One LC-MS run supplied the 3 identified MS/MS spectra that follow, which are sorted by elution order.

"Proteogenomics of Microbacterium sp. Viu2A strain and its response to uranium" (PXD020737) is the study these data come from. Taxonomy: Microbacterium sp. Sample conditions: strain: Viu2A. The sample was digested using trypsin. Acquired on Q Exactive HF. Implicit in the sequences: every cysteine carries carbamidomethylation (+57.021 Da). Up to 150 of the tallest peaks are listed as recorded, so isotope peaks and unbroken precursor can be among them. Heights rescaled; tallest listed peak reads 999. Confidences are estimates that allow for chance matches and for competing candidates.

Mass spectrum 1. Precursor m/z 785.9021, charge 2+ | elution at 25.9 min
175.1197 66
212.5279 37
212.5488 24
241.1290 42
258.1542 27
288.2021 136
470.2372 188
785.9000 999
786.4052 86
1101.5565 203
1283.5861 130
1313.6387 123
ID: TRPDGQGGAVGTGELR 90%
What each peak is: 175.1197 y1, 241.1290 b2-NH3, 258.1542 b2, 288.2021 y2, 470.2372 b4, 785.9000 p++, 786.4052 p++ isotope, 1101.5565 y12, 1283.5861 b14, 1313.6387 y14

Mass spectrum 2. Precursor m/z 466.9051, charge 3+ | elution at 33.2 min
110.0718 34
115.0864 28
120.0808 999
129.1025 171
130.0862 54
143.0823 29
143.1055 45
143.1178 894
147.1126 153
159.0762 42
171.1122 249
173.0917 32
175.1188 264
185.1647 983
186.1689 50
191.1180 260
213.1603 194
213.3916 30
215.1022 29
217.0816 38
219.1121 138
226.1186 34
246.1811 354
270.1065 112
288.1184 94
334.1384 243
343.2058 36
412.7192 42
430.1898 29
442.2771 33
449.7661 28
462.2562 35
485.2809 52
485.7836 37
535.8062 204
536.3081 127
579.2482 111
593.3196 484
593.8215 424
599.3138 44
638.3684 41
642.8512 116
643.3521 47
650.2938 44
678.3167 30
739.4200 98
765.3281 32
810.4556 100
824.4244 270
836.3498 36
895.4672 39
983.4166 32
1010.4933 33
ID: AVFADAPQHTDVK 99%
What each peak is: 110.0718 H immonium, 120.0808 F immonium, 129.1025 y1-H2O, 130.0862 y1-NH3, 143.1178 a2, 147.1126 y1, 171.1122 b2, 191.1180 FA-CO internal, 215.1022 DV internal, 217.0816 TD internal, 219.1121 FA internal, 226.1186 PQ internal, 246.1811 y2, 334.1384 FAD internal, 412.7192 y7++, 462.2562 y4, 579.2482 PQHTD internal, 599.3138 y5, 678.3167 PQHTDV internal, 824.4244 y7, 895.4672 y8, 1010.4933 y9

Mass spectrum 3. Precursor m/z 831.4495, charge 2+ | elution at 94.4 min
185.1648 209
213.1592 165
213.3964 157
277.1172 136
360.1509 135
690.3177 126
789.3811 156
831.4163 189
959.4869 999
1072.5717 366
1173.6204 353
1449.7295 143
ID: VIFETLGLVNQTGDR 90%
What each peak is: 185.1648 a2, 213.1592 b2, 277.1172 FE internal, 690.3177 y6, 789.3811 y7, 959.4869 y9, 1072.5717 y10, 1173.6204 y11, 1449.7295 y13